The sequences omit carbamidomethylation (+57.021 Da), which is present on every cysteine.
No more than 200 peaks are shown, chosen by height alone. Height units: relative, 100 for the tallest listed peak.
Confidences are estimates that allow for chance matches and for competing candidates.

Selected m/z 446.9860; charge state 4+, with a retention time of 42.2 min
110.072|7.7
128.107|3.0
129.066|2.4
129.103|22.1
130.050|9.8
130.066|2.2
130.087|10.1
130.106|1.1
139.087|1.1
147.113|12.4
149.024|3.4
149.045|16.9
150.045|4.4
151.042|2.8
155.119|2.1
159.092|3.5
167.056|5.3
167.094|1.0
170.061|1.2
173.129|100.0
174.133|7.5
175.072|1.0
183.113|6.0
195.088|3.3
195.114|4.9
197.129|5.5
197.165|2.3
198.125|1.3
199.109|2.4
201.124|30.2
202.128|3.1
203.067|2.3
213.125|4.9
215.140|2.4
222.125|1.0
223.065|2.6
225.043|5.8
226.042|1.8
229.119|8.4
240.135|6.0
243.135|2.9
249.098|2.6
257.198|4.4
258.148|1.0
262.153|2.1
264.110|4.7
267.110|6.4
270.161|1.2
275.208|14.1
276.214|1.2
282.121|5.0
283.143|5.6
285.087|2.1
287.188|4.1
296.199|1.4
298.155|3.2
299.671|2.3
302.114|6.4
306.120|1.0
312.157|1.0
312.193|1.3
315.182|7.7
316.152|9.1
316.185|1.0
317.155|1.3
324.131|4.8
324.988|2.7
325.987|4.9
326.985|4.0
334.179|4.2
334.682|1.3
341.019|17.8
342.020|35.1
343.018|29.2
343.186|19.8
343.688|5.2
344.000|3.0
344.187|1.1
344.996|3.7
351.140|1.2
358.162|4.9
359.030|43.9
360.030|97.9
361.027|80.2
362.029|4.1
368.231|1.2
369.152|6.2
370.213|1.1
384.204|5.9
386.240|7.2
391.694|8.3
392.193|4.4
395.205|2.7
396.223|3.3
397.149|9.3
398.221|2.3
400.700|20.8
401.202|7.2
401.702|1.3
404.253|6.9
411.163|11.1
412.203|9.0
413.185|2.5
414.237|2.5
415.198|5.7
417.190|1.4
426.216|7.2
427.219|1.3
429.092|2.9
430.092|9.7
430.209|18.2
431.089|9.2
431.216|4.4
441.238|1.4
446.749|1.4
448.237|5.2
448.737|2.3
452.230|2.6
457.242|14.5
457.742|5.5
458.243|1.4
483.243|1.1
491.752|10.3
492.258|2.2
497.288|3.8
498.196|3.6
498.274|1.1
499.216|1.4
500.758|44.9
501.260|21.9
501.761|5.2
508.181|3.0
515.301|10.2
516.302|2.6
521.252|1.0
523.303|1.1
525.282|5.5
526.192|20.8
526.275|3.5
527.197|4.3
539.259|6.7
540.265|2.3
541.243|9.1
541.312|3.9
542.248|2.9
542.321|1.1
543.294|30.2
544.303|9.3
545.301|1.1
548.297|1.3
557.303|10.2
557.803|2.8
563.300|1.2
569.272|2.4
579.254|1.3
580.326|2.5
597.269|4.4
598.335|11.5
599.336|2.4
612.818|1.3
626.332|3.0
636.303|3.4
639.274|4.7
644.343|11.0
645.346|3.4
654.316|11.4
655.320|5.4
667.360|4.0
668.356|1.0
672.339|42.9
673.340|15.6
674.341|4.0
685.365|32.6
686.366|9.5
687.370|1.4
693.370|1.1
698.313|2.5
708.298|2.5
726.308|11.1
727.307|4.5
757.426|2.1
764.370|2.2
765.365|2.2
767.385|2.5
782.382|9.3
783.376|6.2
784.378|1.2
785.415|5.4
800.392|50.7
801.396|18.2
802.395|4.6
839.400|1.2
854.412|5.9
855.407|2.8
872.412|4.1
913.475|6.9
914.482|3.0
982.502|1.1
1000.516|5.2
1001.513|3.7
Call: KWDLEISLDSGHEKK
Certainty: fair, 70%
Alternatives: KWN[Deamidated]LEISLDSGHEKK (speculative, 20%)
Another sequence also explains some of the peaks.
Marked peaks (top candidate): 110.07 -> imm(H), 129.10 -> y1-H2O, 130.09 -> y1-NH3, 147.11 -> y1, 159.09 -> imm(W), 257.20 -> y2-H2O, 262.15 -> y4-H2O++, 264.11 -> internal SGH-H2O, 275.21 -> y2, 276.21 -> y2 isotope, 282.12 -> internal SGH, 287.19 -> a2, 298.16 -> b2-NH3, 299.67 -> y5++, 306.12 -> internal GHE-H2O, 315.18 -> b2, 316.15 -> internal SLD, 316.19 -> b2 isotope, 317.16 -> internal SLD isotope, 324.13 -> internal GHE, 334.18 -> y9+++, 343.19 -> y6++, 343.69 -> y6++ isotope, 344.19 -> y6++ 2nd isotope, 358.16 -> internal DLE, 386.24 -> y3-H2O, 391.69 -> y7-H2O++, 392.19 -> y7-H2O++ isotope, 395.21 -> internal HEK, 397.15 -> internal DSGH, 400.70 -> y7++, 401.20 -> y7++ isotope, 401.70 -> y7++ 2nd isotope, 404.25 -> y3, 411.16 -> internal SGHE, 412.20 -> b3-H2O, 413.19 -> b3-NH3, 415.20 -> internal WDL, 430.21 -> b3, 431.22 -> b3 isotope, 452.23 -> internal GHEK, 457.24 -> y8++, 457.74 -> y8++ isotope, 458.24 -> y8++ 2nd isotope, 491.75 -> y9-H2O++, 492.26 -> y9-H2O++ isotope, 500.76 -> y9++, 501.26 -> y9++ isotope, 501.76 -> y9++ 2nd isotope, 515.30 -> a4, 516.30 -> a4 isotope, 523.30 -> y4-H2O, 525.28 -> b4-H2O, 541.31 -> y4, 543.29 -> b4, 548.30 -> y10-H2O++, 557.30 -> y10++, 557.80 -> y10++ isotope, 580.33 -> y5-H2O, 598.34 -> y5, 599.34 -> y5 isotope, 612.82 -> y11-H2O++, 644.34 -> a5, 645.35 -> a5 isotope, 667.36 -> y6-H2O, 672.34 -> b5, 673.34 -> b5 isotope, 674.34 -> b5 2nd isotope, 685.37 -> y6, 686.37 -> y6 isotope, 687.37 -> y6 2nd isotope, 757.43 -> a6, 782.38 -> y7-H2O, 785.42 -> b6, 800.39 -> y7, 801.40 -> y7 isotope, 802.40 -> y7 2nd isotope, 913.48 -> y8, 914.48 -> y8 isotope, 982.50 -> y9-H2O, 1000.52 -> y9, 1001.51 -> y9 isotope

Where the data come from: Organism(s): Homo sapiens. Protease used: trypsin. Peptides were fragmented with HCD.